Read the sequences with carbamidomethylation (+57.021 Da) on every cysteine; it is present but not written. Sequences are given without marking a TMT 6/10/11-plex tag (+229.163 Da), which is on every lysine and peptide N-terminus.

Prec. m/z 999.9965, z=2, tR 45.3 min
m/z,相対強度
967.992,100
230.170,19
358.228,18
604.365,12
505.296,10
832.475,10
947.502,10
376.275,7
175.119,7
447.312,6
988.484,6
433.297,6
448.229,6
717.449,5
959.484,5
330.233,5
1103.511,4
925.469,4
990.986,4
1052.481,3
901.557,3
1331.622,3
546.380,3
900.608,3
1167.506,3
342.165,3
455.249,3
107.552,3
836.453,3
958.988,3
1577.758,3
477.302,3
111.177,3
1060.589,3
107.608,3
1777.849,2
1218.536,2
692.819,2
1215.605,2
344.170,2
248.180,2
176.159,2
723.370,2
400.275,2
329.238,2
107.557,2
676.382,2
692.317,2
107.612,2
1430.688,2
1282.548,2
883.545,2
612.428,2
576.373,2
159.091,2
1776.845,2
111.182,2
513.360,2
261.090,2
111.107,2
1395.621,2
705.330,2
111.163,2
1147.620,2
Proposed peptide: QFVIDDLSM[+15.9949]QESWR (prob. 99%)
Modifications: oxidation on M9
Mass error: +3.2 ppm
Explained intensity: 71%
Backbone bonds with an ion: 11 of 13
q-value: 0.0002
Observed mass: 1997.978 Da
Order taken from the database: Q10-E11, S12-W13
What each peak is: 175.119 y1 +R; 448.229 y3 +SW; 705.330 y5 +QE; 1052.481 y8 +LSM[+15.9949]; 1167.506 y9 +D; 1395.621 y11 +ID; 358.228 b1 +Q; 505.296 b2 +F; 604.365 b3 +V; 717.449 b4 +I; 832.475 b5 +D; 947.502 b6 +D; 1060.589 b7 +L; 1147.620 b8 +S; 344.170 y2-NH3; 988.484 y8-CH4SO; 1103.511 y9-CH4SO; 1218.536 y10-CH4SO; 1331.622 y11-CH4SO; 1430.688 y12-CH4SO; 1577.758 y13-CH4SO; 330.233 a1; 477.302 a2; 576.373 a3; 967.992 p-CH4SO++; 990.986 p-H2O++; 159.091 imm W; 230.170 cleaved tag

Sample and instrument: Material from Oceanidesulfovibrio marinus was analysed. Sample conditions: run type: fraction series; strain: CS1; material: cells. Enzymatic digestion was performed using trypsin. Mass spectrometer Q Exactive Plus, fragmentation HCD.